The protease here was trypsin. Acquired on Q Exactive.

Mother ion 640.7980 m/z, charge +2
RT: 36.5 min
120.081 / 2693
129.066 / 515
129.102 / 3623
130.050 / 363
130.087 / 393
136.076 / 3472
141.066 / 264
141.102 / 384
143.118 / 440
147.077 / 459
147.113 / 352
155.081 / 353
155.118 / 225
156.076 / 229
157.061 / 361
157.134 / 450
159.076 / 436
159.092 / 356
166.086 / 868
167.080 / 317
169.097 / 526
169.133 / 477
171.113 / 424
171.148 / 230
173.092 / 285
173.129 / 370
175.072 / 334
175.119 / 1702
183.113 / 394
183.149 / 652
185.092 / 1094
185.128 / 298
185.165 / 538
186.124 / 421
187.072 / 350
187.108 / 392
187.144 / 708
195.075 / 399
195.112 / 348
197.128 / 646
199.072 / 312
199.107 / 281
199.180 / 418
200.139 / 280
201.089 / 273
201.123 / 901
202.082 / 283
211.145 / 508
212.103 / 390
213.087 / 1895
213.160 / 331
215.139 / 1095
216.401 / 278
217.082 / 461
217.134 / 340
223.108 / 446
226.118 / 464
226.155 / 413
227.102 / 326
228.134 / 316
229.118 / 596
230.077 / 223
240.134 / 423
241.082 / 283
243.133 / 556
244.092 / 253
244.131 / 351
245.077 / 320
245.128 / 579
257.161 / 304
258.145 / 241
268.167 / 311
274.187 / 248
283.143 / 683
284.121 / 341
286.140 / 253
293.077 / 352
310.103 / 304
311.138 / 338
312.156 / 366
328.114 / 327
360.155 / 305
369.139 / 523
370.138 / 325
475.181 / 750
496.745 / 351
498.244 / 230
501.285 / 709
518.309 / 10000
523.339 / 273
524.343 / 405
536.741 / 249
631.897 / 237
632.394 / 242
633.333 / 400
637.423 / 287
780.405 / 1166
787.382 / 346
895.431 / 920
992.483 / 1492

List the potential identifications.
SSNPDFDPFVR
Confidence: 99%
Next best: n/a

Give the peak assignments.
518.309 (y4+); 120.081 (Imm-F); 175.119 (y1+); 992.483 (y8+); 780.405 (y6+); 895.431 (y7+); 475.181 (int(PDFD)); 501.285 (y4-NH3+); 369.139 (b4-NH3+); 147.077 (a2+); 633.333 (y5+); 157.061 (b2-H2O+); 496.745 (y8++); 175.072 (b2+); 360.155 (int(PDF)); 257.161 (y2-NH3+); 274.187 (y2+)

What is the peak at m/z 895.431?
m/z 895.431 represents y7+, namely the last 7 residues (DFDPFVR), charge 1+.

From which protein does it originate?
glycine--tRNA ligase (AA0117_g6158, A0A4V1WRU0, Alternaria alternata), residues 549 to 559; the same sequence is also encoded elsewhere (other genes: 1).